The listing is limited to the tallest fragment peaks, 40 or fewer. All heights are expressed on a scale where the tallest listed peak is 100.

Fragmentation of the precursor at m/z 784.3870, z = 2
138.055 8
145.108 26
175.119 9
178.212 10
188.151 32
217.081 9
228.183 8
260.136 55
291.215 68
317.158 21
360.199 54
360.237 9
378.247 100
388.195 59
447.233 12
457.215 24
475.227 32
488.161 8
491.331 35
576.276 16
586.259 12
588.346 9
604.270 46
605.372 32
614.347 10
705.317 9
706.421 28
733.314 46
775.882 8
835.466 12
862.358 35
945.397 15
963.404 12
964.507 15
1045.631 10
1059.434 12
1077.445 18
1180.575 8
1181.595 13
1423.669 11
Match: (itraq4)-DGASEEETNLSK(itraq4), confident, 99%
Mods: an iTRAQ 4-plex tag on the N-terminus and an iTRAQ 4-plex tag on K12 | Formula: C58[13C]6H106N16[15N]2O27 | Calculated mass: 1566.7617 Da | Precursor error: -1.4 ppm | Protein match: Carboxylesterase 1D (Ces1d, Q8VCT4) | Organism: Mus musculus | Neutral mass: 1566.759 Da
Peaks accounted for:
intact tag 145.108
SE internal 217.081
b1 260.136
y1 291.215
b2 317.158
a3 360.199
y2-H2O 360.237
y2 378.247
b3 388.195
a4 447.233
b4-H2O 457.215
b4 475.227
y3 491.331
a5 576.276
b5-H2O 586.259
y4-NH3 588.346
b5 604.270
y4 605.372
a6 705.317
y5 706.421
b6 733.314
prec-NH3++ 775.882
y6 835.466
b7 862.358
b8-H2O 945.397
b8 963.404
y7 964.507
b9-H2O 1059.434
b9 1077.445
y9 1180.575

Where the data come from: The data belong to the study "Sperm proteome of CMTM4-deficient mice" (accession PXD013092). Taxon: Mus musculus. Sample conditions: material: sperm; itraq mix: Cmtm4 knockout and wild type. Protein cleavage by trypsin. Source instrument: Q Exactive.